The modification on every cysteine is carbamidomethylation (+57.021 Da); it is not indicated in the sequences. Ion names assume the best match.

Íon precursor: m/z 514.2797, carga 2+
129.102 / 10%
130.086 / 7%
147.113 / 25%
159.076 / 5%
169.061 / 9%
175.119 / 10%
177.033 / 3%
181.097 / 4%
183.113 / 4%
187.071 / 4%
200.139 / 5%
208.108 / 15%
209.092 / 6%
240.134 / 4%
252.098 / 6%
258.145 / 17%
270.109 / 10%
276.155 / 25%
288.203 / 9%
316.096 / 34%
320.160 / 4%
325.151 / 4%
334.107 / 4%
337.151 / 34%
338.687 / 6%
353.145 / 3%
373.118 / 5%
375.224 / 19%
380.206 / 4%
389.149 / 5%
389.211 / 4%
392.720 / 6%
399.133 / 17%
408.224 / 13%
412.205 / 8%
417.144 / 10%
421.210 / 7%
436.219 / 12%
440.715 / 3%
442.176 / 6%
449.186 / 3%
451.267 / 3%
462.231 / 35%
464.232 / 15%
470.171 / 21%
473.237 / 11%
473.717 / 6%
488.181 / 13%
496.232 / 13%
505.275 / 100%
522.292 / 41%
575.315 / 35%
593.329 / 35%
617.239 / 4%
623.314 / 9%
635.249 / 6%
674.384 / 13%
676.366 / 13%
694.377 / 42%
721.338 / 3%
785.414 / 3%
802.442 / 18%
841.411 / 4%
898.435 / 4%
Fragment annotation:
- 505.275: precursor-H2O++
- 462.231: y(4)+
- 575.315: y(5)+
- 337.151: b(3)-NH3+
- 802.442: y(7)+
- 208.108: b(2)-H2O+
- 674.384: y(6)+
- 436.219: b(4)-NH3+
- 175.119: y(1)+
- 209.092: b(2)-NH3+
- 392.720: y(7)-H2O++
- 785.414: y(7)-NH3+
Best match: QPQVLGTER
ID confidence: 0.99
Modifications: none
Precursor mass error: -0.9 ppm
Matched intensity: 34%
Source protein: Apolipoprotein B receptor (APOBR, Q0VD83)
Protein positions: 427-435
Species: Homo sapiens
Likely interfering peptide: EGM(ox)TAFVEK (2+, m/z 514.24): y(1)+ 147.113, b(2)+ 187.071, y(2)+ 276.155, b(3)+ 334.107, y(3)+ 375.224, y(4)+ 522.292, y(5)+ 593.329, y(6)+ 694.377, y(7)+ 841.411, y(8)+ 898.435

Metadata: The biological material was derived from Homo sapiens. Recorded for this sample: material: PBMC-derived macrophages; treatment: IFN-gamma; dose: 10 ng/mL; time: 48 h; medium: RPMI-1640 with 5% human serum and M-CSF. The digest was prepared with trypsin. Mass spectrometer Orbitrap Exploris 480, fragmentation HCD.